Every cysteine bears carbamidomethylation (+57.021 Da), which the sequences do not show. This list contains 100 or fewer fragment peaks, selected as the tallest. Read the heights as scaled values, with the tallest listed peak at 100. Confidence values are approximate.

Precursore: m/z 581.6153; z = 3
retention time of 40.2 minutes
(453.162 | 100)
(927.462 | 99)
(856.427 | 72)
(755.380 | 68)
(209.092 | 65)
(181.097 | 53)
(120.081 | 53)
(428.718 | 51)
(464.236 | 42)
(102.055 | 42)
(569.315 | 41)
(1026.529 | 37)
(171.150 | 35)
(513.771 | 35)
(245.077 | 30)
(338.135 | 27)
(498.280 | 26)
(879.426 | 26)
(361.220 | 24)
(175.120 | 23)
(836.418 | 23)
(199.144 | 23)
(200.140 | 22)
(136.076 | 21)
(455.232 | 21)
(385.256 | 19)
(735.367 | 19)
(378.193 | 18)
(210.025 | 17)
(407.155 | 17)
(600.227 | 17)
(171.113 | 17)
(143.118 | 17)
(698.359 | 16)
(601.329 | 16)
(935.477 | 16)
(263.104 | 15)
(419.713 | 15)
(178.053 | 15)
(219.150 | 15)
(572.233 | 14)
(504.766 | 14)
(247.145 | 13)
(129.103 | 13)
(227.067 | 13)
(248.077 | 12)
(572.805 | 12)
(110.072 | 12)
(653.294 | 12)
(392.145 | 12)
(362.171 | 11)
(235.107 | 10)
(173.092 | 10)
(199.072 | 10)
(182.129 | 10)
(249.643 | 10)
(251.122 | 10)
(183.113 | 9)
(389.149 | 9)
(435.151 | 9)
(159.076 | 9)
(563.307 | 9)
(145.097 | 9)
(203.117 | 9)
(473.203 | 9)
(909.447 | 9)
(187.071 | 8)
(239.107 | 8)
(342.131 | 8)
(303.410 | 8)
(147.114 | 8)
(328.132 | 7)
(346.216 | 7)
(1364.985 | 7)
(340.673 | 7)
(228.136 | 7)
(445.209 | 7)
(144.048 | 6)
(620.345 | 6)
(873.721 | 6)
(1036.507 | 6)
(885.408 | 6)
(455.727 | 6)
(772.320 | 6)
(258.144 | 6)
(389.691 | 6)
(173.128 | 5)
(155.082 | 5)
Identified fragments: 175.120 -> y1 +R, 361.220 -> y3 +SV, 498.280 -> y4 +H, 249.643 -> y4^2+, 569.315 -> y5 +A, 698.359 -> y6 +E, 755.380 -> y7 +G, 378.193 -> y7^2+, 856.427 -> y8 +T, 428.718 -> y8^2+, 927.462 -> y9 +A, 464.236 -> y9^2+, 1026.529 -> y10 +V, 513.771 -> y10^2+, 563.307 -> y11^2+ +V, 419.713 -> y8-H2O^2+, 909.447 -> y9-H2O, 455.232 -> y9-H2O^2+, 455.727 -> y9-NH3^2+, 504.766 -> y10-H2O^2+, 209.092 -> b2-H2O, 338.135 -> b3-H2O, 453.162 -> b4-H2O, 600.227 -> b5-H2O, 102.055 -> a1, 143.118 -> int(VA-CO), 145.097 -> int(AT-CO), 155.082 -> int(AT-H2O), 159.076 -> int(TG), 171.113 -> int(VA), 171.150 -> int(VV-CO), 173.092 -> int(AT), 187.071 -> int(GE), 199.144 -> int(VV), 219.150 -> int(FV-CO), 227.067 -> int(ED-H2O), 235.107 -> int(DF-CO), 245.077 -> int(ED), 247.145 -> int(FV), 263.104 -> int(DF), 342.131 -> int(PED), 362.171 -> int(DFV), 392.145 -> int(EDF), 110.072 -> imm. H, 120.081 -> imm. F
Best candidate: EPEDFVVATGEAHSVR (99%)
Modifications: none
Molecular formula: C75H115N21O27
Calculated mass: 1741.8271 Da
Precursor mass error: -1.8 ppm
Intensity explained: 70%
Bond coverage: 10 of 15
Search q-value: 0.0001
Order taken from the database: E1-F5, S14-V15

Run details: The enzyme used for digestion was trypsin. Fragment spectra were generated by HCD and measured on Q Exactive.